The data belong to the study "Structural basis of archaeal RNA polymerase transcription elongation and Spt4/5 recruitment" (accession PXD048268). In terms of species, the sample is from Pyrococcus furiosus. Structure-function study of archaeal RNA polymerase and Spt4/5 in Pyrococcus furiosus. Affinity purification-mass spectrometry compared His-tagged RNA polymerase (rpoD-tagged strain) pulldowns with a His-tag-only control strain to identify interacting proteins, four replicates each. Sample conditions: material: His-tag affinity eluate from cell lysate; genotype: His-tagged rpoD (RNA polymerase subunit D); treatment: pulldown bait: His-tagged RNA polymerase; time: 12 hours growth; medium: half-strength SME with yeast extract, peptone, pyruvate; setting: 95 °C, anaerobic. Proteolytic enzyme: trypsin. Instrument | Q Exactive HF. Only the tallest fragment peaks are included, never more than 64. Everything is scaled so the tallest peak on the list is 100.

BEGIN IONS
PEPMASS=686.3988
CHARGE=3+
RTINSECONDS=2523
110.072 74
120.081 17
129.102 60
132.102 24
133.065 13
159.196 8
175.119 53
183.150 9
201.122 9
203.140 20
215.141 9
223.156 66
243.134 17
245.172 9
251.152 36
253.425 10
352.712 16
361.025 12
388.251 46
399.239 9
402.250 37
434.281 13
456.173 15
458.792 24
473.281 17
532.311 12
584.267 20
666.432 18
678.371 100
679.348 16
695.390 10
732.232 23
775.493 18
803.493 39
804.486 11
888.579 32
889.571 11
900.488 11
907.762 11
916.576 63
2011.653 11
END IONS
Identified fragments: imm H at 110.072, y1 at 132.102, y2 at 203.140, a2 at 223.156, b2 at 251.152, b6(2+) at 352.712, b7(2+) at 402.250, int(PGGED) at 456.173, b8(2+) at 458.792, int(PGGEDK) at 584.267, a7 at 775.493, b7 at 803.493, a8 at 888.579, b8 at 916.576
ID: HISRPLVLPGGEDKILEAL (0.90)
Modified residues: none; Chemical formula: C93H157N25O27; Calculated monoisotopic mass: 2056.1681 Da; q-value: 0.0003; Protein: tRNA(Ile2) 2-agmatinylcytidine synthetase TiaS (tiaS, A0A5C0XU96); Taxon: Pyrococcus furiosus; Measured neutral mass: 2056.175 Da; Order taken from the database: H1-I2, S3-L6, P9-E17